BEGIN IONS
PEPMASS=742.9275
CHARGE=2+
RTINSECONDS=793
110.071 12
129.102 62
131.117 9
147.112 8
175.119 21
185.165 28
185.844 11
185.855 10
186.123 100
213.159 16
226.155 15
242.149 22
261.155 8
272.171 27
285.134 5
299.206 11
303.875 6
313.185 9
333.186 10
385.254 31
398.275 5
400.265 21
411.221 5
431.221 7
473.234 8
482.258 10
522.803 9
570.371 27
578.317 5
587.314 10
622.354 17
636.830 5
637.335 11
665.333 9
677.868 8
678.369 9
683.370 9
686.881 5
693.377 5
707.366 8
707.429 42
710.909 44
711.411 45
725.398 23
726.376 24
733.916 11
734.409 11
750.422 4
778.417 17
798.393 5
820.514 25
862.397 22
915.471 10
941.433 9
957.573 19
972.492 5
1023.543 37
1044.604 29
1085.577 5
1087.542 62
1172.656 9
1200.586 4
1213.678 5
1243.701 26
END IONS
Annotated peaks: 175.119 y1+ +R, 272.171 y2+ +P, 400.265 y3+ +K, 570.371 y5+ +GI, 707.429 y6+ +H, 820.514 y7+ +L, 957.573 y8+ +H, 1044.604 y9+ +S, 522.803 y9++, 1172.656 y10+ +Q, 1243.701 y11+ +A, 622.354 y11++, 242.149 b2+ +LQ, 313.185 b3+ +A, 665.333 b6+ +QSH, 778.417 b7+ +L, 915.471 b8+ +H, 972.492 b9+ +G, 1085.577 b10+ +I, 1213.678 b11+ +K, 578.317 y10-NH3++, 677.868 y12-NH3++, 750.422 a7+, 733.916 precursor-H2O++, 734.409 precursor-NH3++, 299.206 int GIK, 110.071 H immonium, 678.369 y12-NH3++ isotope
Peptide call: LQAQSHLHGIKPR
Confidence: high
Monoisotopic mass: 1483.8372 Da | Share of listed intensity explained: 38% | Bond coverage: 11 of 12 | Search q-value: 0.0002 | Protein: Mitochondrial brown fat uncoupling protein 1 (UCP1, P25874) | Protein positions: 141-153 | Protein's organism: Homo sapiens | Neutral mass: 1483.840 Da | Order not fixed by the main ion series: L1-Q2

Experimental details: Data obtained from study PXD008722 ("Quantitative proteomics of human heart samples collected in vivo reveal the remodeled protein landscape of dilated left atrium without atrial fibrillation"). Source species: Homo sapiens. The sample: material: right atrium biopsy; clinical group: mitral valve regurgitation; fraction: 9. The protein sample was treated with trypsin for digestion. Acquisition details: instrument Q Exactive, fragmentation HCD.